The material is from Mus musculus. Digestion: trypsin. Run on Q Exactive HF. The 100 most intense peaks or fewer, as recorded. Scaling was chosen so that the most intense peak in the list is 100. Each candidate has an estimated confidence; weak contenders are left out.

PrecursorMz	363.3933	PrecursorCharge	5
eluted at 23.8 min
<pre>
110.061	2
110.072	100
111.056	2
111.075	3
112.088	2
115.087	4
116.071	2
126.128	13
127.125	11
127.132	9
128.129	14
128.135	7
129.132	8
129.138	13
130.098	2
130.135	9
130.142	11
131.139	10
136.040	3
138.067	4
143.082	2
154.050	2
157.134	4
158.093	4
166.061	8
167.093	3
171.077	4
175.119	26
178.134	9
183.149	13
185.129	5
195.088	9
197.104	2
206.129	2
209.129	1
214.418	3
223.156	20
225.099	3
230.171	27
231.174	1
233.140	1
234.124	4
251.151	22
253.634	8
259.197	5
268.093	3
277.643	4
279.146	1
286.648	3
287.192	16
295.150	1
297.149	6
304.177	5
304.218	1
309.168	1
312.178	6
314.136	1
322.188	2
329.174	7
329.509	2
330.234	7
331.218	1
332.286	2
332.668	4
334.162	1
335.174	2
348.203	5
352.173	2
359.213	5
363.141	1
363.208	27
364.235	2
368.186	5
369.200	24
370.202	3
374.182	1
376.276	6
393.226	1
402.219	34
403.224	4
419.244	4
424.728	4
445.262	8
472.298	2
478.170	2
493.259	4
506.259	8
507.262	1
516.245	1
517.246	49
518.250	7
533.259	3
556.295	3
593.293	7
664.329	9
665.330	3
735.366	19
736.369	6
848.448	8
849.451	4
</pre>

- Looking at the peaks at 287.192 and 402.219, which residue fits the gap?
  The gap amounts to 115.027; the matching residue is aspartate (D) at residue mass 115.027.

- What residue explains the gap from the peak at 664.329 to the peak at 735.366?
  Peak-to-peak difference 71.037; matches alanine (A), residue mass 71.037.

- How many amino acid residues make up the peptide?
  It has 15 residues.

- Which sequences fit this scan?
  [TMT6plex]-GDDTPLHLAASHGHR (confident, 99%)

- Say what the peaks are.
  immonium H 110.072, b3 517.246, b2 402.219, tag ion 230.171, y1 175.119, y3 369.200, LH internal 251.151, LH-CO internal 223.156, y7 735.366, b1 287.192, reporter ion 128.129, reporter ion 129.138, reporter ion 126.128, reporter ion 130.142, reporter ion 127.125, reporter ion 131.139, HG internal 195.088, y6 664.329, reporter ion 130.135, reporter ion 127.132, reporter ion 129.132, y4 506.259, y8 848.448, y4²⁺ 253.634, b3 iso1 518.250, reporter ion 128.135, y9³⁺ 329.174, y5 593.293, y2 312.178, y7 iso1 736.369, y5²⁺ 297.149, a1 259.197, PLH internal 348.203, LA internal 185.129, y7²⁺ 368.186, y8 iso1 849.451, AA-CO internal 115.087, b2 iso1 403.224, y6²⁺ 332.668, y8²⁺ 424.728, y9²⁺ 493.259, LA-CO internal 157.134, y1-NH3 158.093, y3 iso1 370.202, immonium H iso1 111.075, SH internal 225.099, HG-CO internal 167.093, y6 iso1 665.330, HLA internal 322.188, immonium R-NH3 112.088, AA internal 143.082, SH-CO internal 197.104, LHL internal 364.235, y3-NH3 352.173, y9³⁺ iso1 329.509, y2-NH3 295.150, HLAA internal 393.226, DTP internal 314.136, y4 iso1 507.262, tag ion iso1 231.174

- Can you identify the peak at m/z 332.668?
  At m/z 332.668: y6²⁺, corresponding to the last 6 residues (ASHGHR), charge 2+.

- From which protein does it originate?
  Scaffold protein ILK (Ilk, O55222), residues 66 to 80.

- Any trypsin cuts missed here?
  Missed cleavages: none.